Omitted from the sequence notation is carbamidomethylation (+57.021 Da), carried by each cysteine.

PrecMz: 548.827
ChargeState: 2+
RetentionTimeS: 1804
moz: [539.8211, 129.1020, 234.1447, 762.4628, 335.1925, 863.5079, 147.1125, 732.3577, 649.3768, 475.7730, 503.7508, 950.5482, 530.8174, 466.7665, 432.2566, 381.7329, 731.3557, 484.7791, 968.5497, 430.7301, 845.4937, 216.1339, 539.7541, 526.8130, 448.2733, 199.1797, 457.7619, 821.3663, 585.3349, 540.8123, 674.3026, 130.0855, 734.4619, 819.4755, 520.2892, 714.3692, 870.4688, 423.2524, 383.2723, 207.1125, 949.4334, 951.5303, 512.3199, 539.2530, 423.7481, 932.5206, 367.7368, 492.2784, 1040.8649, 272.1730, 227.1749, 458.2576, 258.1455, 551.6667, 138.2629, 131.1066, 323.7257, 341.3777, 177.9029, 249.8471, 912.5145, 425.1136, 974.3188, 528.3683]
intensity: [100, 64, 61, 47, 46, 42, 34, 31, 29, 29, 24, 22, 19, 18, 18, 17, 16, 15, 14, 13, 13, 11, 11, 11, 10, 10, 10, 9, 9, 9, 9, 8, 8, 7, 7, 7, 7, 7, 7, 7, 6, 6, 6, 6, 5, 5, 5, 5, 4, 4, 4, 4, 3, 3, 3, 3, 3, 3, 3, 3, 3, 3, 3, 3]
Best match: IIREHLTSK (almost certain, 99%)
Bonds covered: 8 of 8
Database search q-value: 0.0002
Protein match: Elongator complex protein 1 (elp1, O59704)
Residues the ladder does not order: none
Matched peaks: {"y1": 147.1125, "y2": 234.1447, "y3": 335.1925, "y4": 448.2733, "y5": 585.3349, "y6": 714.3692, "y7": 870.4688, "y8²⁺": 492.2784, "b2": 227.1749, "b3": 383.2723, "b4": 512.3199, "b5": 649.3768, "b6": 762.4628, "b6²⁺": 381.7329, "b7": 863.5079, "b7²⁺": 432.2566, "b8": 950.5482, "b8²⁺": 475.7730, "y1-H2O": 129.1020, "y1-NH3": 130.0855, "y2-H2O": 216.1339, "b7-H2O": 845.4937, "b7-H2O²⁺": 423.2524, "b7-NH3²⁺": 423.7481, "b8-H2O": 932.5206, "b8-H2O²⁺": 466.7665, "a2": 199.1797, "a6": 734.4619, "precursor-H2O²⁺": 539.8211}

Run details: In terms of species, the sample is from Schizosaccharomyces pombe. Enzymatic digestion was performed using trypsin. These are HCD spectra acquired on LTQ Orbitrap Elite.